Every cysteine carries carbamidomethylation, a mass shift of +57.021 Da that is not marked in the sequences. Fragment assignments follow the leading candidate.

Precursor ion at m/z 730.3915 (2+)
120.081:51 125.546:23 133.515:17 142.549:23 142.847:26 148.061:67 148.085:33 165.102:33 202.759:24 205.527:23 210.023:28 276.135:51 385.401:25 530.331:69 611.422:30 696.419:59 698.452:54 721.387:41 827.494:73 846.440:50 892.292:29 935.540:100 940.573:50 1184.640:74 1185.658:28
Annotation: 611.422 (y5); 698.452 (y6); 827.494 (y7); 940.573 (y8); 1184.640 (y10); 276.135 (b2); 721.387 (prec-H2O 2+); 120.081 (F immonium)
Plausible peptides: {"FQDELESGK(+8.01)R(+10.01)PK(+8.01)": 0.90}
Formula: C44[13C]18H100N10[15N]8O21; Precursor error: +0.5 ppm; Matched intensity: 39%; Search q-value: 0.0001; Protein match: U2 snRNP-associated SURP motif-containing protein (U2SURP, O15042); Taxon: Homo sapiens; Measured neutral mass: 1458.768 Da

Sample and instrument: Organism(s): Homo sapiens. Sample details: strain: HEK293T; material: cells; extract: FLAG pull-down of PP7-tagged RNA. The protein sample was treated with trypsin for digestion. Mass spectrometer Orbitrap Fusion, fragmentation HCD.